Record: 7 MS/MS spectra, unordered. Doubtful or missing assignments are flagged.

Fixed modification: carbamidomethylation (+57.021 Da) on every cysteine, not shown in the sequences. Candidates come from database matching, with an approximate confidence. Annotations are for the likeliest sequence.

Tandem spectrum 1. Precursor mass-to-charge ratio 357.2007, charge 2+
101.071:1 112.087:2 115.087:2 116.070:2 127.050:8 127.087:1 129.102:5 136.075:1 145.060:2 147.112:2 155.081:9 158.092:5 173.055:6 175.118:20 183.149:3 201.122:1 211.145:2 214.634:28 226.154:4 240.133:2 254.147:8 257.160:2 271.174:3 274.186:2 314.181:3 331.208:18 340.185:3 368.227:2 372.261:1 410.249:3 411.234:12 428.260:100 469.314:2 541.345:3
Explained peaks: 112.087 [R-NH3 immonium], 127.087 [int(PG-CO)], 145.060 [a2], 155.081 [int(PG)], 158.092 [y1-NH3], 173.055 [b2], 175.118 [y1], 183.149 [int(IP-CO)], 211.145 [int(IP)], 214.634 [y4++], 254.147 [int(PGV)], 257.160 [y2-NH3], 271.174 [y5++], 274.186 [y2], 314.181 [y3-NH3], 331.208 [y3], 410.249 [y4-H2O], 411.234 [y4-NH3], 428.260 [y4], 541.345 [y5]
Putative peptide: GDIPGVR - likely, 80%; else another sequence or form - long shot, 20%

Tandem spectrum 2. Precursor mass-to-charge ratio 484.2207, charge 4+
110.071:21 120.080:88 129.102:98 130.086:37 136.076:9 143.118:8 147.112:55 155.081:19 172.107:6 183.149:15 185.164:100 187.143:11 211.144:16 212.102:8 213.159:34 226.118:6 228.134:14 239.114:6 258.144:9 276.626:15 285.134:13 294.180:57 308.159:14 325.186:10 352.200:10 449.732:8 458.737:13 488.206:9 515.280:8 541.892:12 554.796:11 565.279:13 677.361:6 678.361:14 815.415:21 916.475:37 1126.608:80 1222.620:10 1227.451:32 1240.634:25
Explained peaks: nothing assigned
Putative peptide: unknown

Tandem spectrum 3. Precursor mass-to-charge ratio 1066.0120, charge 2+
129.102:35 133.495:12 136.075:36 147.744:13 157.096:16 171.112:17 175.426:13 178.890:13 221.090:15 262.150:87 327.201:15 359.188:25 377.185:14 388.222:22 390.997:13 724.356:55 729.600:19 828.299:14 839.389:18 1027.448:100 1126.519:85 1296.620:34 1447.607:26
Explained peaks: 136.075 [Y immonium], 171.112 [b2], 262.150 [y2], 327.201 [int(VGGL)], 377.185 [y3]
Putative peptide: AVGGLRPQLGYSNDYYDSR - toss-up, 60%; else another sequence or form - toss-up, 40%

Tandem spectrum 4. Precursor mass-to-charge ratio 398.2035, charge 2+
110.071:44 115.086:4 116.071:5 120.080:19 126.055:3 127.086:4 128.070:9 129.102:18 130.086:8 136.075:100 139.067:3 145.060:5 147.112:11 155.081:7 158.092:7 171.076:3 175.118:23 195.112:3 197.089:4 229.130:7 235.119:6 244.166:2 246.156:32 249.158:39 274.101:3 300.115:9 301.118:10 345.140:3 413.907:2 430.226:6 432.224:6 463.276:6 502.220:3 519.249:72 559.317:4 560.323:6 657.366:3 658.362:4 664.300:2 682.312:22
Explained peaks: nothing assigned
Putative peptide: no reliable match

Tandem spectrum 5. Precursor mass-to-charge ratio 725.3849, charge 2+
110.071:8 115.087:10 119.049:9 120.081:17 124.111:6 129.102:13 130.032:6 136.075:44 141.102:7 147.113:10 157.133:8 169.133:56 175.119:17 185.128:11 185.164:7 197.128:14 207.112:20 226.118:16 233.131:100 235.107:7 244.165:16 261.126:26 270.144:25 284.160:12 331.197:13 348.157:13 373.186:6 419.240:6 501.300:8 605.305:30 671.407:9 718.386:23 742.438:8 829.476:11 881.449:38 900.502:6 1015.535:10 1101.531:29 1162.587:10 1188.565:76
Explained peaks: nothing assigned
Putative peptide: no peptide assigned

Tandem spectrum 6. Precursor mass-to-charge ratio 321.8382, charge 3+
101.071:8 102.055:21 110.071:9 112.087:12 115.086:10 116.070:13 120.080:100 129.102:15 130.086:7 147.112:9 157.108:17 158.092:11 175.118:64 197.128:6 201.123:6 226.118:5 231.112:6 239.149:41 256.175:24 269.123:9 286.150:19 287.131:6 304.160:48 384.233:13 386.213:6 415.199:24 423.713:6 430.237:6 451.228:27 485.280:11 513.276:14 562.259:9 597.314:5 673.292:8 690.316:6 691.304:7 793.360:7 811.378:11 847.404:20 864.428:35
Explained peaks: 101.071 [Q immonium], 102.055 [E immonium], 112.087 [R-NH3 immonium], 120.080 [b2-NH3++], 157.108 [y1-H2O], 158.092 [y1-NH3], 175.118 [y1], 226.118 [y3++], 239.149 [b2-NH3], 256.175 [b2], 286.150 [y2-H2O], 287.131 [y2-NH3], 304.160 [y2], 384.233 [b3], 423.713 [y6-H2O++], 451.228 [y3], 485.280 [a4], 513.276 [b4], 562.259 [y4-H2O], 690.316 [y5-H2O], 691.304 [y5-NH3], 847.404 [y6-NH3], 864.428 [y6]
Putative peptide: VRQEFER - very likely, 95%
Monoisotopic mass: 962.4934 Da
Residues the ladder does not order: none

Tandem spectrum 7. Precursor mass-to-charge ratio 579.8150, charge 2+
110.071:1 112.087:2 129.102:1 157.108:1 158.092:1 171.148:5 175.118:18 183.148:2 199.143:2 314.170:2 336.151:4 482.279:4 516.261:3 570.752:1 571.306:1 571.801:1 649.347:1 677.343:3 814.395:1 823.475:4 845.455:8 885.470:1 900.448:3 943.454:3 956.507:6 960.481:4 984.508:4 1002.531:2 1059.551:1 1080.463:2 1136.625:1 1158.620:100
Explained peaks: nothing assigned
Putative peptide: unknown

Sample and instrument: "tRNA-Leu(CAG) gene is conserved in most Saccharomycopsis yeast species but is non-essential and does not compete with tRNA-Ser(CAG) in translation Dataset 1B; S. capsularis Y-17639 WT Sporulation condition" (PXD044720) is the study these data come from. The sample analysed here came from Saccharomycopsis capsularis. Digestion of the proteins employed trypsin. The spectra were recorded on Q Exactive. Note that fragments of known charge are reported as if singly charged.